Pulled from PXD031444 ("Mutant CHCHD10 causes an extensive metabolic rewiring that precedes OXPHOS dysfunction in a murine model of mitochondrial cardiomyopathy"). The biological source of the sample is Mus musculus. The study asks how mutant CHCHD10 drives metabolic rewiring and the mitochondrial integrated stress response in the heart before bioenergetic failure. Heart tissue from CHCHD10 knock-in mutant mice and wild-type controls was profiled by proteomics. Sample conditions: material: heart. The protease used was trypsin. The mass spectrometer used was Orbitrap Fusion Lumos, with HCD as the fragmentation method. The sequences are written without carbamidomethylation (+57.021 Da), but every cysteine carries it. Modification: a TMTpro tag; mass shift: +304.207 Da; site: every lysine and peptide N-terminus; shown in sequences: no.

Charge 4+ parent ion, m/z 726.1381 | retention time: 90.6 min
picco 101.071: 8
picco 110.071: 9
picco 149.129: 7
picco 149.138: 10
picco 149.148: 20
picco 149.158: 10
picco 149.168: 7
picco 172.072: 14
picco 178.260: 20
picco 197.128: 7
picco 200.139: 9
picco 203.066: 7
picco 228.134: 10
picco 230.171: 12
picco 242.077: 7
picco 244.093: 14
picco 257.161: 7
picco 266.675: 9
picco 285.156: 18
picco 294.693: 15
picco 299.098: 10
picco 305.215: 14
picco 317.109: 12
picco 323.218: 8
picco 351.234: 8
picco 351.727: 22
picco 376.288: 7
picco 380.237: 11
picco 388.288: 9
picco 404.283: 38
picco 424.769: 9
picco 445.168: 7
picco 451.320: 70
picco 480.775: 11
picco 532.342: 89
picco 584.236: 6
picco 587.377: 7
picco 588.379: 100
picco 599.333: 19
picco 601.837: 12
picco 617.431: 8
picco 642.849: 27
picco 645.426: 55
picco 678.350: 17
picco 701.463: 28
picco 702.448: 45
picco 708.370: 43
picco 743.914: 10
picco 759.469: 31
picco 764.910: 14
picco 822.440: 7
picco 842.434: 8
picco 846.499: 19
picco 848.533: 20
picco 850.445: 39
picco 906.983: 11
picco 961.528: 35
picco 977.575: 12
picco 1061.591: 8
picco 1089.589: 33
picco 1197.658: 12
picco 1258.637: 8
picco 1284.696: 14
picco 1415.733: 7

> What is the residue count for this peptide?
21 amino acid residues.

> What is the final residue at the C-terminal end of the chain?
K = lysine.

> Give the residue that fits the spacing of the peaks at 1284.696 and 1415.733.
The match is methionine (M): gap 131.037, residue mass 131.040.

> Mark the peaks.
y1 +K 451.32, y2 +H 588.38, y2++ 294.69, y3 +I 701.46, y3++ 351.23, y4 +F 848.53, y4++ 424.77, y5 +E 977.58, y7 +GY 1197.66, y7++ 599.33, y8 +S 1284.70, y8++ 642.85, y9 +M 1415.73, y9++ 708.37, y10++ +I 764.91, y12++ +GN 850.45, y13++ +L 906.98, b1 +V 404.28, b2 +Q 532.34, b3 +L 645.43, b4 +G 702.45, b5 +G 759.47, b6 +S 846.50, b7 +D 961.53, b8 +Q 1089.59, y5-NH3++ 480.78, a1 376.29, a3 617.43, a8 1061.59, int GN 172.07, int NI-CO 200.14, int SD 203.07, int NI 228.13, int DQ 244.09, int LGN 285.16, int GGSD 317.11, imm(Q) 101.07, imm(H) 110.07, whole tag 305.22

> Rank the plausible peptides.
1) VQLGGSDQLGNIMSGYEFIHK, 90%